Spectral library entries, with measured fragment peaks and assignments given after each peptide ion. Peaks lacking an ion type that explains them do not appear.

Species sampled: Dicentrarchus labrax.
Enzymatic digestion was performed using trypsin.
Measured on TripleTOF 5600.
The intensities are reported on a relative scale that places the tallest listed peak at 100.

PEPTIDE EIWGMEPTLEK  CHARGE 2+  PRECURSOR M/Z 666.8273
peak 159.093 42.0 imm(W)
peak 215.139 68.5 a2
peak 225.124 8.4 b2-H2O
peak 243.134 15.1 b2
peak 389.240 10.1 y3
peak 411.207 23.0 b3-H2O
peak 429.213 11.8 b3
peak 468.220 31.9 b4-H2O
peak 504.194 8.4 int. WGME
peak 587.339 100.0 y5
peak 716.381 46.2 y6
peak 847.419 36.9 y7
peak 904.443 90.0 y8
peak 1090.527 60.5 y9
Match confidence: 0.99